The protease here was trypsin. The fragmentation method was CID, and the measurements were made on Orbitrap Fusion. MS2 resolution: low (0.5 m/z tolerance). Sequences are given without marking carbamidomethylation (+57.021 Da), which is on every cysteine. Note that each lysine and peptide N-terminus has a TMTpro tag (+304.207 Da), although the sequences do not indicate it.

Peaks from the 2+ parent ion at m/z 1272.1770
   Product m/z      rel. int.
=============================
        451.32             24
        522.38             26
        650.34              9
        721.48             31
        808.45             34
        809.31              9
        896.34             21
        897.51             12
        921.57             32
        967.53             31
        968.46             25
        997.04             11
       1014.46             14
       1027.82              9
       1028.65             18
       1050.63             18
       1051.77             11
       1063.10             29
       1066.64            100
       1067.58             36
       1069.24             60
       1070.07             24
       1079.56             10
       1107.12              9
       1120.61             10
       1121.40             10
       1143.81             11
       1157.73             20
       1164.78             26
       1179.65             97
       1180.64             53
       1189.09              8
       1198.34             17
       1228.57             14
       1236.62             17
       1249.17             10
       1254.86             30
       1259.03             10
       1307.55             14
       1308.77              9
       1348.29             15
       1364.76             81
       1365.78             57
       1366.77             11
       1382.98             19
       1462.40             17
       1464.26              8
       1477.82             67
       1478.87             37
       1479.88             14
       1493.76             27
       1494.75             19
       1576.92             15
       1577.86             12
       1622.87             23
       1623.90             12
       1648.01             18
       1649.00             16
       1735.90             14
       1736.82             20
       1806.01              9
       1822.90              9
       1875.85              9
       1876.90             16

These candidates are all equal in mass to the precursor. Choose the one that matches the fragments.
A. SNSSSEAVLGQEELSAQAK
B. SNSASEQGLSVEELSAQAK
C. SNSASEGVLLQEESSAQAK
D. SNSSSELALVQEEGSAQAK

Result: A, SNSSSEAVLGQEELSAQAK. Matching b and y ions: 21 for A, 15 for B, 8 for C and 10 for D.

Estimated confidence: 0.99
Explained peaks:
- b8+, 1066.64
- y8+ or b9+, 1179.65
- y10+, 1364.76
- y11+, 1477.82
- y10+ isotope, 1365.78
- y11+ isotope, 1478.87
- b8+ isotope, 1067.58
- y5+, 808.45
- y6+, 921.57
- y4+, 721.48
- b7+, 967.53
- b12+, 1493.76
- y2+, 522.38
- y1+, 451.32
- b13+, 1622.87
- b6+, 896.34
- b12+ isotope, 1494.75
- y7+, 1050.63
- y13+, 1648.01
- b10+, 1236.62
- y13+ isotope, 1649.00
- b16-NH3+, 1876.90
- y12+, 1576.92
- b14+, 1735.90
- b13+ isotope, 1623.90
- y12+ isotope, 1577.86
- b6+ isotope, 897.51
- y7+ isotope, 1051.77
- b15+, 1822.90
- b16-H2O+, 1875.85
- y3+, 650.34
- y5+ isotope, 809.31